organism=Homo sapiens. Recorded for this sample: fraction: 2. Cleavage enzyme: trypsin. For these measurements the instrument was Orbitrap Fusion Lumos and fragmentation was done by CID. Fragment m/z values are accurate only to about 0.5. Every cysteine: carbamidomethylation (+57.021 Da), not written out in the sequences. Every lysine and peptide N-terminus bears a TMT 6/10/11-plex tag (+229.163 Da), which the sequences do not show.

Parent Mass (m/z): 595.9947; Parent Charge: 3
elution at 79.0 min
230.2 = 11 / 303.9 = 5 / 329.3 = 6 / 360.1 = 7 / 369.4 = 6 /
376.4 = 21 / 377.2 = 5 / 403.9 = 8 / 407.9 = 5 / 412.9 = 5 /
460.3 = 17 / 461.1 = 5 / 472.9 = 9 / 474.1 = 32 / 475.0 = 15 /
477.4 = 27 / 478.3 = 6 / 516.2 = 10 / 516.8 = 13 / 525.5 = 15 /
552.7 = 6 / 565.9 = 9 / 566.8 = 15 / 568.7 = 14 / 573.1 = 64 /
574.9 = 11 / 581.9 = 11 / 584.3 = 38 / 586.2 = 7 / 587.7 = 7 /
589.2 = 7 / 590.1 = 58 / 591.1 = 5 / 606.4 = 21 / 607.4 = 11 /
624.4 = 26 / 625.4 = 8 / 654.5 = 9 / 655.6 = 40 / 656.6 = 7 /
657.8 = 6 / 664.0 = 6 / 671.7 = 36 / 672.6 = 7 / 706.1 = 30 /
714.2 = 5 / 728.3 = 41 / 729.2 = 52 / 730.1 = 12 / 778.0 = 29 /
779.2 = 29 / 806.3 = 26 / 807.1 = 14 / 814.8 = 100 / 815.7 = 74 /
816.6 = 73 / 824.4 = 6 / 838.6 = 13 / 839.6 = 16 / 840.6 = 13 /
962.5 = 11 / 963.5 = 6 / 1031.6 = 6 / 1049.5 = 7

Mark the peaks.
376.4: y1, 477.4: y2, 624.4: y3, 369.4: y4²⁺, 824.4: y5, 412.9: y5²⁺, 584.3: y8²⁺, 962.5: b6, 1049.5: b7, 525.5: b7²⁺, 581.9: b8²⁺, 655.6: b9²⁺, 706.1: b10²⁺, 606.4: y3-H2O, 403.9: y5-H2O²⁺, 472.9: b6-H2O²⁺, 1031.6: b7-H2O, 516.2: b7-H2O²⁺, 573.1: b8-H2O²⁺, 460.3: y2-NH3 or y6-H2O²⁺, 590.1: precursor-H2O³⁺, 377.2: y1 13C, 478.3: y2 13C, 625.4: y3 13C, 963.5: b6 13C

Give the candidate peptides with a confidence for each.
{"YPEETLSLM[Oxidation]TK": 0.99}

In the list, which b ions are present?
b6, b7, b8, b9 and b10.

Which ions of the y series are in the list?
y1, y2, y3, y4, y5 and y8.

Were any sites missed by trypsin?
No missed cleavages.